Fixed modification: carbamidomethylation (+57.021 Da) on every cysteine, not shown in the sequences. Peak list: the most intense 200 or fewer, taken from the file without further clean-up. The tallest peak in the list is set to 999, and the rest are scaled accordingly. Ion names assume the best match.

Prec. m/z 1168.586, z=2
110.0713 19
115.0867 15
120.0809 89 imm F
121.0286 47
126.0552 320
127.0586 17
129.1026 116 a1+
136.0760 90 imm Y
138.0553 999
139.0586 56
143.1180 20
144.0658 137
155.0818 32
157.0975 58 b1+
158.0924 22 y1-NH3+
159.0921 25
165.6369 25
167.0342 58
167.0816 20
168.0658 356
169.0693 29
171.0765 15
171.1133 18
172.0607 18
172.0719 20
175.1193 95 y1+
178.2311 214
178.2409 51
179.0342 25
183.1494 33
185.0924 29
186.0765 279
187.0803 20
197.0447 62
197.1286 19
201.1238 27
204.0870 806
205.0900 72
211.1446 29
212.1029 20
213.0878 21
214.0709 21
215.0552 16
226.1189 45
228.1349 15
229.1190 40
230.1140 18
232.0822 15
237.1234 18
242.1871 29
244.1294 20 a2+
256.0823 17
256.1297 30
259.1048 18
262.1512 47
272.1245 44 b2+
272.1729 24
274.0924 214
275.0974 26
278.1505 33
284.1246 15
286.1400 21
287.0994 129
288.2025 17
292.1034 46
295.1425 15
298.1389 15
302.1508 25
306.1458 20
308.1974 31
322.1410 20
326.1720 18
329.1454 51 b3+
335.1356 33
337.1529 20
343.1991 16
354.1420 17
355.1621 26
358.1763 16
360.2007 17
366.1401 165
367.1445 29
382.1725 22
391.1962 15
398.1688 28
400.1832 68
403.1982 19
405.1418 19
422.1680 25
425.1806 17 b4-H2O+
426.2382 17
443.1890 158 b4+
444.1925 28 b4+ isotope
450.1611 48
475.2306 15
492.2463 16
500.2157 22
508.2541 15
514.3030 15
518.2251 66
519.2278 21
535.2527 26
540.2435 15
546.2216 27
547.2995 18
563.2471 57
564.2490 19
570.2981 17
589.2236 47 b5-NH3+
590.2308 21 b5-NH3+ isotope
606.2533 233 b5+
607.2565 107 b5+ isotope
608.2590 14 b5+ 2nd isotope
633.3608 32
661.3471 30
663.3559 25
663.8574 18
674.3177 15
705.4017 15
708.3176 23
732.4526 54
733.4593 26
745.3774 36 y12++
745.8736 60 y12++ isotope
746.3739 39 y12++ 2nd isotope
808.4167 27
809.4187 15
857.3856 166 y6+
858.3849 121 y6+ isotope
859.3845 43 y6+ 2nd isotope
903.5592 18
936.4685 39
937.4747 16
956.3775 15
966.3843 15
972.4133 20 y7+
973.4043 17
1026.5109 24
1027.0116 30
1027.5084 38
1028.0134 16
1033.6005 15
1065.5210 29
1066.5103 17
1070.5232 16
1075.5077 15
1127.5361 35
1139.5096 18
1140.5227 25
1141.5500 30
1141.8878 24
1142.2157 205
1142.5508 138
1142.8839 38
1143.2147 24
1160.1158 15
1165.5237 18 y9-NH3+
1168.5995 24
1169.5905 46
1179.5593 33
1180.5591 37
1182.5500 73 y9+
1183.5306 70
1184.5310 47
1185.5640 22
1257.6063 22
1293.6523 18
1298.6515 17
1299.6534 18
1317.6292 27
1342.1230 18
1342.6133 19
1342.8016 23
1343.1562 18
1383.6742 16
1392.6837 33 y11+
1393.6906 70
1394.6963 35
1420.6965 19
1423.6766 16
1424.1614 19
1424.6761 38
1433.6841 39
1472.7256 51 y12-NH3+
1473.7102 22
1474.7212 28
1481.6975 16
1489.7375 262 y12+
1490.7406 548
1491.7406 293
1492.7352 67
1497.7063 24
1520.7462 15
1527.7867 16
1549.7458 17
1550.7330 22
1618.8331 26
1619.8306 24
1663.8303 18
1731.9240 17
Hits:
1. [+43.0058]-LDGNYLKPPIPLDLMMCFR: 85%
Molecular formula: C105H166N26O28S3
Calculated monoisotopic mass: 2335.1527 Da
Explained intensity: 19%
Cleavages seen: 11 of 18
Species: Homo sapiens
Precursor neutral mass: 2335.157 Da
Stretches of unproven order: L6-K7, P9-I10, P11-L12, L14-F18

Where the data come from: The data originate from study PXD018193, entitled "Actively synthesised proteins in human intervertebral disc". The sample was sourced from Homo sapiens. The study examines newly synthesised proteins in human intervertebral disc tissue to compare young (scoliosis surgery) and aged degenerated discs. Nucleus pulposus and annulus fibrosus explants were cultured ex vivo with heavy arginine and lysine so that only newly made proteins carry the label. Sample conditions: material: nucleus pulposus; treatment: ex vivo explant culture with heavy arginine and lysine in hypoxia (1% oxygen); time: 7 days; medium: arginine- and lysine-free alpha-MEM with 10% dialysed FBS, Arg6 and Lys4. The proteins were cleaved with trypsin. Tandem mass spectra were obtained on Orbitrap Fusion Lumos by means of HCD fragmentation.